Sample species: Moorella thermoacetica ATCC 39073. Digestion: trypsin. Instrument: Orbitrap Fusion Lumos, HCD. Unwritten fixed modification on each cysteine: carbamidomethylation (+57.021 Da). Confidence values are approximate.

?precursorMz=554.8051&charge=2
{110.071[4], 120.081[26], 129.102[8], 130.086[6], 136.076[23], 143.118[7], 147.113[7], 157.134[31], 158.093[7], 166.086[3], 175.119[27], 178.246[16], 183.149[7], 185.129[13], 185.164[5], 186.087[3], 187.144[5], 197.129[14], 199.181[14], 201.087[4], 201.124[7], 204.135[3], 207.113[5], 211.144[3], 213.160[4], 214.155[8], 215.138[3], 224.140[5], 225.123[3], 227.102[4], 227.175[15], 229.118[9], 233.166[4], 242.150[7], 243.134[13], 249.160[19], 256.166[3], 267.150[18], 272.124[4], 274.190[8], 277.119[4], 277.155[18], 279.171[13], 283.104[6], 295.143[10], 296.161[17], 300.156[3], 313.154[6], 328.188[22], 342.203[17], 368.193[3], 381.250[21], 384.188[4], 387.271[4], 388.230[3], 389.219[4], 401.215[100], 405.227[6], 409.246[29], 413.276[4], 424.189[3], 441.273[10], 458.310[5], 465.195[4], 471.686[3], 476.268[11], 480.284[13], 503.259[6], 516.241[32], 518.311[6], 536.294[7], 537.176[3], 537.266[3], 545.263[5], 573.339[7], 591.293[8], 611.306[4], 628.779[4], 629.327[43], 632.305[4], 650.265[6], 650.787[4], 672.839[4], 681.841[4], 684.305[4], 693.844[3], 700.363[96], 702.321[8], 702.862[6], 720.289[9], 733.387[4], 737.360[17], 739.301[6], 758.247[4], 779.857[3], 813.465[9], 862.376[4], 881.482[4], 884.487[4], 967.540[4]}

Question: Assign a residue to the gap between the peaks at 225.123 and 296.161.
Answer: It works out to 71.038, which fits alanine (A) (residue mass 71.037).

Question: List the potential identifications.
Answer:
#1 [-17.0265]-QIALAIDPER	99%

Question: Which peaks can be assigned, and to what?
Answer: 401.215 (y3) | 700.363 (y6) | 629.327 (y5) | 516.241 (y4) | 409.246 (b4) | 175.119 (y1) | 381.250 (a4) | 296.161 (b3) | 197.129 (a2) | 480.284 (b5) | 158.093 (y1-NH3) | 207.113 (b2-H2O) | 384.188 (y3-NH3) | 884.487 (y8) | 300.156 (int AID) | 225.123 (b2) | 256.166 (int ALA)